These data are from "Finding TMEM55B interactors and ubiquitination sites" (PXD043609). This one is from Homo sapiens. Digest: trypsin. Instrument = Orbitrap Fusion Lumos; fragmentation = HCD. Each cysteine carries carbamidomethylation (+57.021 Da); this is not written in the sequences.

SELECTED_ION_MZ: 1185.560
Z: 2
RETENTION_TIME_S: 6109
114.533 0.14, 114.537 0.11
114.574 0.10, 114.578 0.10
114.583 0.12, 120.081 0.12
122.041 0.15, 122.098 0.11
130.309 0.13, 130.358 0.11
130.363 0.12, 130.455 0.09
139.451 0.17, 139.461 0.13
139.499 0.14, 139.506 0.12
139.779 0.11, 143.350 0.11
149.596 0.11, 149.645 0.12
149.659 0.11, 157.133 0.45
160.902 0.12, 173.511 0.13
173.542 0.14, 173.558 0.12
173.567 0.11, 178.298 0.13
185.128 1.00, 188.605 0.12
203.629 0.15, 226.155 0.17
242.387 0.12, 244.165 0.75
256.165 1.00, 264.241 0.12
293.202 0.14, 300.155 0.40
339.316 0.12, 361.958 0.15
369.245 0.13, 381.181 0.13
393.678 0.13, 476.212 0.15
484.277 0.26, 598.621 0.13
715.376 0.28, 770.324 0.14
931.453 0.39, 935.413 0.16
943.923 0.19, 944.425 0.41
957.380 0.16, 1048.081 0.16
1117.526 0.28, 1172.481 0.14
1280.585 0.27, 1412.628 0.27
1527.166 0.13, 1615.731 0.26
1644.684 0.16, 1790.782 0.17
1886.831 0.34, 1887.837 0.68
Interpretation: AIALDPSSGFMYWTDWGEVPK
Confidence in the match: 0.99
Intensity explained: 57%
Species: Homo sapiens
Stretches of unproven order: A1-I2, P6-S8, G9-M11, T14-D15, W16-V19, P20-K21
Interpreted peaks: b_2 (185.128) | b_3 (256.165) | y_2 (244.165) | y_16 iso1 (1887.837) | a_2 (157.133) | y_16^2 iso1 (944.425) | internal ALD (300.155) | y_8 (931.453) | y_16 (1886.831) | y_9 (1117.526) | y_6 (715.376) | y_10 (1280.585) | b_5 (484.277) | y_13 (1615.731) | y_16^2 (943.923) | y_2-18 (226.155) | y_16-17^2 (935.413) | internal PSSGF (476.212) | b_4 (369.245) | immonium F (120.081)